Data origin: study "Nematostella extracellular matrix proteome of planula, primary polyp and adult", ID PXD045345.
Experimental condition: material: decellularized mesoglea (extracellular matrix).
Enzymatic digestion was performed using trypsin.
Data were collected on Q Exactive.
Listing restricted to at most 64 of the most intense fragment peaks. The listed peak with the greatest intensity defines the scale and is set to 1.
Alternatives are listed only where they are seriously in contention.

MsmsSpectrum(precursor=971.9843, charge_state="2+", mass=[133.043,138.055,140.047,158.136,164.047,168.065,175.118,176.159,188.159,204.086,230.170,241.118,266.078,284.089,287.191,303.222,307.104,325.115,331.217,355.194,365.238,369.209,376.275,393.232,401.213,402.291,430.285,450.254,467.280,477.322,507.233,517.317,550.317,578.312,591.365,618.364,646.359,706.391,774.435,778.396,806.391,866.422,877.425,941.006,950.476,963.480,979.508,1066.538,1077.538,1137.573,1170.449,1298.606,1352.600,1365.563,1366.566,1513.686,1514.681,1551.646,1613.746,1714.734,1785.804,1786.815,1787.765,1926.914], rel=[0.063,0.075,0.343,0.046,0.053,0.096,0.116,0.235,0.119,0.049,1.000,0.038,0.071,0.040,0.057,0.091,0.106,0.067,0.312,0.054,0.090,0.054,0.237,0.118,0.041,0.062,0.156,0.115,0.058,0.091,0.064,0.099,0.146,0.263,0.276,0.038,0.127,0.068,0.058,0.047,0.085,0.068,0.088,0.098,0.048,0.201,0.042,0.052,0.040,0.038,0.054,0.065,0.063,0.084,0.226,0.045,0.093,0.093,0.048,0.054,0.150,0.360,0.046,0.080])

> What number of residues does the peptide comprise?
Residue count: 13.

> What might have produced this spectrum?
1. [TMT6plex]-TVSEC[Carbamidomethyl]ASLC[Carbamidomethyl]DNTK[TMT6plex]	99%

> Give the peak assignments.
133.043 [imm. C(cam)]; 230.170 [tag ion]; 303.222 [a(1)]; 331.217 [b(1)]; 376.275 [y(1)]; 402.291 [a(2)]; 430.285 [b(2)]; 477.322 [y(2)]; 517.317 [b(3)]; 591.365 [y(3)]; 618.364 [a(4)]; 646.359 [b(4)]; 706.391 [y(4)]; 778.396 [a(5)]; 806.391 [b(5)]; 866.422 [y(5)]; 877.425 [b(6)]; 979.508 [y(6)]; 1066.538 [y(7)]; 1077.538 [b(8)]; 1137.573 [y(8)]; 1352.600 [b(10)]; 1513.686 [y(11)]

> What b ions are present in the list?
b1, b2, b3, b4, b5, b6, b8 and b10.

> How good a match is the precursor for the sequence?
Calc. m/z 971.9844, error -0.1 ppm.

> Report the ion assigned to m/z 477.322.
The m/z 477.322 peak is y(2), meaning the last 2 residues (TK), charge 1+.